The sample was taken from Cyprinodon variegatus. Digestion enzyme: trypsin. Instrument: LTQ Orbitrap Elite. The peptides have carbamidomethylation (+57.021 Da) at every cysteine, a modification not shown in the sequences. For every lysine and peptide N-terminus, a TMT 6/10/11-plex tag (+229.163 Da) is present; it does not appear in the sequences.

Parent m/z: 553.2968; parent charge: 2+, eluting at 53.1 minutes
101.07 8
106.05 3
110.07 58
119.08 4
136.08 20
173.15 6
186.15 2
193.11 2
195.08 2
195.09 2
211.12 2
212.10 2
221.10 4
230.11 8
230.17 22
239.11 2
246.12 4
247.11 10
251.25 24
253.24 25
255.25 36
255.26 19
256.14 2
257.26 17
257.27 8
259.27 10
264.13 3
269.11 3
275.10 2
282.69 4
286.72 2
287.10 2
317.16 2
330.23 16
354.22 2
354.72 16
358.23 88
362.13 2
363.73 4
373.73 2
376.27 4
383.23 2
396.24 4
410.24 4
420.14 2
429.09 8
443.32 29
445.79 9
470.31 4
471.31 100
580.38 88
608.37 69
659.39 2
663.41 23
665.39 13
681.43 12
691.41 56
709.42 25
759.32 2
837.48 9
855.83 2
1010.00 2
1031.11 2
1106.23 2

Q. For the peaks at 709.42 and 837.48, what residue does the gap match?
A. The step is 128.06; glutamine (Q) has residue mass 128.06 and matches it.

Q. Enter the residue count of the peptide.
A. It has 7 residues.

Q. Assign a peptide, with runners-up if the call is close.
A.
1. QIHTQYS (high, 95%)

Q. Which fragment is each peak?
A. b2 = 471.31, b1 = 358.23, a3 = 580.38, b3 = 608.37, imm(H) = 110.07, b4-H2O = 691.41, a2 = 443.32, b4 = 709.42, cleaved tag = 230.17, imm(Y) = 136.08, a1 = 330.23, a4 = 681.43, b5 = 837.48, internal TQ = 230.11, imm(Q) = 101.07, internal HT-H2O = 221.10, b5-H2O²⁺ = 410.24, y1 = 106.05, y2 = 269.11, internal HT = 239.11, internal TQ-H2O = 212.10, internal HT-CO = 211.12

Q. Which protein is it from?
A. 4-hydroxyphenylpyruvate dioxygenase (A0A3Q2E635), residues 217 to 223; the same sequence is also encoded elsewhere (other genes: 2).

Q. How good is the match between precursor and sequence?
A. From the calculated m/z, 553.2956, an error of +2.2 ppm follows.

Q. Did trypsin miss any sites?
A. No, none.

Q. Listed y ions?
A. y1 and y2.